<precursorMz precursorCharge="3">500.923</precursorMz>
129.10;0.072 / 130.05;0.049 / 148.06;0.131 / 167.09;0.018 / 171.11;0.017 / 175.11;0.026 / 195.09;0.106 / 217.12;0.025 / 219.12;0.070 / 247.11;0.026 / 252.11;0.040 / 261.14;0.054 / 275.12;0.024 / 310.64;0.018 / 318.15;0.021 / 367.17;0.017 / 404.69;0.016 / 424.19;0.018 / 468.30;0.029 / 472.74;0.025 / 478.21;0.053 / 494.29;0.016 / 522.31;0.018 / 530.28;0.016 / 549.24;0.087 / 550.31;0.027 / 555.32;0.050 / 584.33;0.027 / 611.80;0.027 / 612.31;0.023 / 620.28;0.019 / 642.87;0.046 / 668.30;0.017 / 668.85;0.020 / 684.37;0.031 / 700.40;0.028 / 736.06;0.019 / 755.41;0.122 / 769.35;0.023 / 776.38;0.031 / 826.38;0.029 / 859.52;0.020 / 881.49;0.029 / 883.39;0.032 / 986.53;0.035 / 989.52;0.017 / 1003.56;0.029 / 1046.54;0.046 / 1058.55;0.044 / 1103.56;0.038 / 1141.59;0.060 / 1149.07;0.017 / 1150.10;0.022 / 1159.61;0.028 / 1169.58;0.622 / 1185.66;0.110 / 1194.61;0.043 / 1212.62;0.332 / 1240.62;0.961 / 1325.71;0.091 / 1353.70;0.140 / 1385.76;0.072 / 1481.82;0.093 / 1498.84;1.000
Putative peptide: HGGPEAAPRAPQALE
Est. probability: 99%
Mods: none | Elemental formula: C64H101N21O21 | Explained intensity: 54% | Backbone bonds with an ion: 9 of 14 | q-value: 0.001 | Protein: Interferon regulatory factor 2-binding protein 2 (IRF2BP2, Q7Z5L9) | Protein's organism: Homo sapiens | Order not fixed by the main ion series: H1-G2, P4-E5, P8-A10, P11-Q12
Matched peaks:
- 1240.62: b13
- 1169.58: b12
- 1212.62: a13
- 1353.70: b14
- 148.06: y1
- 195.09: b2
- 1325.71: a14
- 549.24: b6
- 1141.59: a12
- 261.14: y2
- 478.21: b5
- 130.05: y1-H2O
- 252.11: b3
- 881.49: y8
- 550.31: int PRAPQ
- 472.74: b10²⁺
- 275.12: b6²⁺
- 668.85: b14-NH3²⁺
- 620.28: b7
- 310.64: b7²⁺
- 167.09: a2

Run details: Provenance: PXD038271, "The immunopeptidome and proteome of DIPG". Origin (species): Homo sapiens. Sample details: strain: SU-DIPG35; material: cultured cells; health: diffuse intrinsic pontine glioma; medium: tumor stem medium; extract: HLA-A2 peptide pull-down (BB7.2); method: Q Exactive Plus, nanoLC-MS/MS DDA. Enzyme: none (no digestion step).